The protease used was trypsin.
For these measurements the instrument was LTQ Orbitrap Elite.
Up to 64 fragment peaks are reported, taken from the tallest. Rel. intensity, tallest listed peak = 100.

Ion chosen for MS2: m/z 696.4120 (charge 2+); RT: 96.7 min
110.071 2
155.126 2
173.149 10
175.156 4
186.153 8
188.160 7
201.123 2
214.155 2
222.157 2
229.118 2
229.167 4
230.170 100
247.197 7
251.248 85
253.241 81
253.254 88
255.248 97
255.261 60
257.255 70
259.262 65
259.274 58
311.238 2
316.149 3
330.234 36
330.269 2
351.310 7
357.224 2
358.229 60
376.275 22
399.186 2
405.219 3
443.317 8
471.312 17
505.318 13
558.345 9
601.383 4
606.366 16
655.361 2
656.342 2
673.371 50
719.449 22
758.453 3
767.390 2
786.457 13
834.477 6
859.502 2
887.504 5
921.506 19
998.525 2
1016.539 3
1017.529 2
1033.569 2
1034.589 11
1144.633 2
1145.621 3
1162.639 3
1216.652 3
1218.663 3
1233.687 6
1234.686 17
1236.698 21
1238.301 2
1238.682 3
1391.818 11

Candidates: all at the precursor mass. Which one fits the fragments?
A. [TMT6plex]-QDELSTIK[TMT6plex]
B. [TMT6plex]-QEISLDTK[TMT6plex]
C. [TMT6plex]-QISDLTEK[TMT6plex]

Answer: C
b and y ions with a match: 4 for A, 4 for B and 14 for C.

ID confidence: 99%
Fragment annotation: 230.170 (intact tag) | 316.149 (int ISD) | 330.234 (a1) | 358.229 (b1) | 376.275 (y1) | 443.317 (a2) | 471.312 (b2) | 505.318 (y2) | 558.345 (b3) | 606.366 (y3) | 655.361 (b4-H2O) | 656.342 (b4-NH3) | 673.371 (b4) | 719.449 (y4) | 786.457 (b5) | 834.477 (y5) | 859.502 (a6) | 887.504 (b6) | 921.506 (y6) | 1016.539 (b7) | 1034.589 (y7) | 1391.818 (precursor)